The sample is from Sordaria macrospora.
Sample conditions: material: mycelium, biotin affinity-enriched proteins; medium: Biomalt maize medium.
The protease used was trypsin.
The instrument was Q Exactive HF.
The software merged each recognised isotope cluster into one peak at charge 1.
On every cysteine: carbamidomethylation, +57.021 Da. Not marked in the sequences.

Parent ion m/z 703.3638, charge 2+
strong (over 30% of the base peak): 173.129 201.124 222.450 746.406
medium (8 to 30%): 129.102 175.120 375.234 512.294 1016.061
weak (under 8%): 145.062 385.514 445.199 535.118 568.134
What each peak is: 175.120 = y1, 375.234 = y3, 512.294 = y4, 746.406 = y6, 201.124 = b2, 173.129 = a2, 145.062 = internal GS
Top candidate: SLGSSEVPHHSIR
Assignment confidence: 0.90
Mass error: +1.5 ppm
Share of listed intensity explained: 77%
Species: Sordaria macrospora
Order taken from the database: S1-L2, G3-V7, P8-H9, S11-I12